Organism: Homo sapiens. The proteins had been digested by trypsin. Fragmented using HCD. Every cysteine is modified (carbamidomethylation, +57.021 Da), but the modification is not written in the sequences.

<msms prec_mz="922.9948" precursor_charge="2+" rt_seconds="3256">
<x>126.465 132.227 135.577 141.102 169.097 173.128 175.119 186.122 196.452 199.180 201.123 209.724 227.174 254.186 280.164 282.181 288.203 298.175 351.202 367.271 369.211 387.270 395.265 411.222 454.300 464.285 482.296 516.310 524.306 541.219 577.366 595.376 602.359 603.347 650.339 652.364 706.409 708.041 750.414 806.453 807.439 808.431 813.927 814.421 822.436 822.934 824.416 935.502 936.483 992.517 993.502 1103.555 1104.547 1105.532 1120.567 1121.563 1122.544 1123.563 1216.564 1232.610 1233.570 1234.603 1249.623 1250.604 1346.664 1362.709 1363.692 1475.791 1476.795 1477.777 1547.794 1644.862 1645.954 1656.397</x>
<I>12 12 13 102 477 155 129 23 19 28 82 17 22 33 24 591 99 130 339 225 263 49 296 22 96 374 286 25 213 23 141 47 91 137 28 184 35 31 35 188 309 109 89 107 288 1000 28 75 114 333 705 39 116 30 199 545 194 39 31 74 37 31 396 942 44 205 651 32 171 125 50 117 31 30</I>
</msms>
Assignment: SLPALIEQGEGFSQ[+0.9840]VLR (high)
Modified residues: deamidation on Q14
Molecular formula: C82H133N21O27
Calculated mass: 1843.9680 Da
Error: +3.8 ppm
Bonds covered: 15 of 16
Protein: Kinetochore-associated protein NSL1 homolog (NSL1, Q96IY1)
Location: 190-206
Fragment assignments:
- 175.12: y1+
- 288.20: y2+
- 387.27: y3+
- 516.31: y4+
- 603.35: y5+
- 750.41: y6+
- 807.44: y7+
- 936.48: y8+
- 993.50: y9+
- 1121.56: y10+
- 1250.60: y11+
- 1363.69: y12+
- 1476.80: y13+
- 1547.79: y14+
- 1644.86: y15+
- 822.93: y15++
- 201.12: b2+
- 298.18: b3+
- 369.21: b4+
- 482.30: b5+
- 595.38: b6+
- 1103.56: y10-H2O+
- 1104.55: y10-NH3+
- 1232.61: y11-H2O+
- 1233.57: y11-NH3+
- 1346.66: y12-NH3+
- 813.93: y15-H2O++
- 814.42: y15-NH3++
- 280.16: b3-H2O+
- 351.20: b4-H2O+
- 464.29: b5-H2O+
- 577.37: b6-H2O+
- 706.41: b7-H2O+
- 173.13: a2+
- 454.30: a5+
- 141.10: PA-CO internal
- 169.10: PA internal
- 199.18: LI-CO internal
- 227.17: LI internal
- 282.18: LPA internal
- 395.27: LPAL internal
- 524.31: PALIE internal
- 652.36: PALIEQ internal